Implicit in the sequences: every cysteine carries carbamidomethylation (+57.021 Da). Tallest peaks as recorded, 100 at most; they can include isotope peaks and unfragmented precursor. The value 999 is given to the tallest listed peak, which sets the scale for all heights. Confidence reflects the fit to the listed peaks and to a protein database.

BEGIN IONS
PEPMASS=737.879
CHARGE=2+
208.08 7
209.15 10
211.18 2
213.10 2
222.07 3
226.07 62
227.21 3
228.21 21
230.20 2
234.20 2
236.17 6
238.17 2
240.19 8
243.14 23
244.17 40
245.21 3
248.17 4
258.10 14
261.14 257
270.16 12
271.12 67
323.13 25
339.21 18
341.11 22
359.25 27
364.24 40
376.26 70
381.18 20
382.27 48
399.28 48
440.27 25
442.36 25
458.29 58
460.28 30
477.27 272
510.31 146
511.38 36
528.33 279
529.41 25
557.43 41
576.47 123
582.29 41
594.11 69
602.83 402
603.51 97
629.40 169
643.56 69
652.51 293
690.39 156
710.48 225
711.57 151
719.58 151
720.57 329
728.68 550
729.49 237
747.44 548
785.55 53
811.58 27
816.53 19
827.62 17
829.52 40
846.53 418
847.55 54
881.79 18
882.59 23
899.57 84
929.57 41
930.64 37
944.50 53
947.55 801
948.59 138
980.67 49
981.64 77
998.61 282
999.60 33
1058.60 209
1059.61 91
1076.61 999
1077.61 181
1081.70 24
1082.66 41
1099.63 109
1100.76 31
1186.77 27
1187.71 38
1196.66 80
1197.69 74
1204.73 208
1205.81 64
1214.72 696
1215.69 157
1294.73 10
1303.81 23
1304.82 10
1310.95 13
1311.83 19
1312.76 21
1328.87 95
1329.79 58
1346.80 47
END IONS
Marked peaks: 244.17 = y2-NH3; 261.14 = y2; 271.12 = b3; 359.25 = y3-NH3; 376.26 = y3; 382.27 = b4-NH3; 399.28 = b4; 460.28 = y4-NH3; 477.27 = y4; 510.31 = b5-H2O; 528.33 = b5; 529.41 = b5 M+1; 576.47 = y5; 602.83 = y11++; 629.40 = b6; 652.51 = y12++; 690.39 = y6; 710.48 = b7-H2O; 728.68 = precursor-H2O++; 747.44 = y7; 785.55 = b8; 829.52 = y8-NH3; 846.53 = y8; 847.55 = y8 M+1; 882.59 = b9-NH3; 899.57 = b9; 929.57 = y9-H2O; 947.55 = y9; 948.59 = y9 M+1; 980.67 = b10-H2O; 981.64 = b10-NH3; 998.61 = b10; 999.60 = b10 M+1; 1058.60 = y10-H2O; 1076.61 = y10; 1077.61 = y10 M+1; 1081.70 = b11-H2O; 1082.66 = b11-NH3; 1099.63 = b11; 1100.76 = b11 M+1; 1187.71 = y11-NH3; 1196.66 = b12-H2O; 1204.73 = y11; 1205.81 = y11 M+1; 1214.72 = b12; 1215.69 = b12 M+1; 1303.81 = y12; 1304.82 = y12 M+1
ID: GNVKETVGNVTDNK (99%)
Formula: C60H103N19O24
Calculated monoisotopic mass: 1473.7423 Da
Bonds covered: 11 of 13
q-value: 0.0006
Residues the ladder does not order: G1-N2, N13-K14

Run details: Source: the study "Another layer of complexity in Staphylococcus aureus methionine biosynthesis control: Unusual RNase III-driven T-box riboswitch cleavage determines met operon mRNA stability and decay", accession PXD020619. Species sampled: Staphylococcus aureus subsp. aureus str. Newman. Recorded for this sample: strain: Newman; material: cells; medium: chemically defined medium without methionine; treatment: methionine addition after methionine deprivation; dose: 10 mM methionine. Enzyme: trypsin. Fragments were measured at unit resolution, so match them within 0.5 m/z.